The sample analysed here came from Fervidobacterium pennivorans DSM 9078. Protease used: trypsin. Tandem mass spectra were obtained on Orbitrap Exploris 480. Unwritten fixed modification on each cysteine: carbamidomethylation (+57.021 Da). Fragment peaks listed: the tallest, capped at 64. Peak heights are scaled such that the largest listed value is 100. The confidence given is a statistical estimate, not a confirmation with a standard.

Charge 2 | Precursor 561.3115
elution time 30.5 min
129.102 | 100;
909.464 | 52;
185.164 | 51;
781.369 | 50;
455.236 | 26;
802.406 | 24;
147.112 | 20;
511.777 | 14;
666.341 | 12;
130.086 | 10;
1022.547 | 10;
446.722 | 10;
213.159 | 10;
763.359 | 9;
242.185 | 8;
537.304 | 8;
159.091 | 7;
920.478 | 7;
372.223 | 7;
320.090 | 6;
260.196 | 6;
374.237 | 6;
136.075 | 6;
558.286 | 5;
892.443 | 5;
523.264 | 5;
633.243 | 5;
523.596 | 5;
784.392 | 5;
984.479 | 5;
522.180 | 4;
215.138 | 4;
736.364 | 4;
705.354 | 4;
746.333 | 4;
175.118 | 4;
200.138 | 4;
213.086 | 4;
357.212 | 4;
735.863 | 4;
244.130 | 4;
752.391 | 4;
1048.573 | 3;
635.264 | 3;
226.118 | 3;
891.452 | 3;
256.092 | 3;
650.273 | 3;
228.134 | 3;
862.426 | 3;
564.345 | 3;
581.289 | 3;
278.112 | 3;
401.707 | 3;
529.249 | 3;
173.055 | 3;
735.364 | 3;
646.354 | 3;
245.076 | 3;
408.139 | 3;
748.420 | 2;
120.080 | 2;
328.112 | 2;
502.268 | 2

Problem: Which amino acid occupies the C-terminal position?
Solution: Lysine, K.

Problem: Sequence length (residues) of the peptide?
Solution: It has 9 residues.

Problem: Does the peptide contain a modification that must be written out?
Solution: No, nothing to report.

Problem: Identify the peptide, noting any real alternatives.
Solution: VLKDEYNLK (99%)

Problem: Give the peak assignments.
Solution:
147.112  y1
260.196  y2
374.237  y3
537.304  y4
666.341  y5
781.369  y6
909.464  y7
455.236  y7++
1022.547  y8
511.777  y8++
213.159  b2
862.426  b7
129.102  y1-H2O
130.086  y1-NH3
242.185  y2-H2O
357.212  y3-NH3
763.359  y6-H2O
891.452  y7-H2O
892.443  y7-NH3
446.722  y7-NH3++
185.164  a2
200.138  internal NL-CO
228.134  internal NL
244.130  internal KD
245.076  internal DE
278.112  internal YN
408.139  internal DEY
522.180  internal DEYN
136.075  immonium Y